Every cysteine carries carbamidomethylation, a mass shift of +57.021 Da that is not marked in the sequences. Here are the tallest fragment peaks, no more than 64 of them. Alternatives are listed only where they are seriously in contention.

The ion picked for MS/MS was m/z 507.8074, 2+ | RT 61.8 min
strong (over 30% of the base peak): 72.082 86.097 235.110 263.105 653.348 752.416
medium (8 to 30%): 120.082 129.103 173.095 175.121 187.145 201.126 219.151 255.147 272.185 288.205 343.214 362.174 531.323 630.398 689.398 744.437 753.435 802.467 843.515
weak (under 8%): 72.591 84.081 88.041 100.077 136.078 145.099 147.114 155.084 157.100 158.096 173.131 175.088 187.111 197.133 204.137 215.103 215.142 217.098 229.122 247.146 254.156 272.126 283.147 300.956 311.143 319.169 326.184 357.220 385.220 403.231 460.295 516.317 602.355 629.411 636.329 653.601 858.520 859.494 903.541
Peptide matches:
1) VDGVIATAIR	0.98
Monoisotopic mass: 1013.5869 Da; Cleavages seen: 6 of 9; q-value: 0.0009; Observed mass: 1013.600 Da
Peaks accounted for: 175.121 = y1, 288.205 = y2, 460.295 = y4, 531.323 = y5, 215.103 = b2, 272.126 = b3, 158.096 = y1-NH3, 187.111 = a2, 72.082 = Imm-V, 86.097 = Imm-L/I, 88.041 = Imm-D

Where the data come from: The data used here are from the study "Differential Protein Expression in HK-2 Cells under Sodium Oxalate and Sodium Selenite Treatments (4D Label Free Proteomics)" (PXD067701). Sample species: Homo sapiens. Conditions of this sample: strain: HK-2; material: cells. Digestion: trypsin. Spectra from Q Exactive, fragmentation method HCD.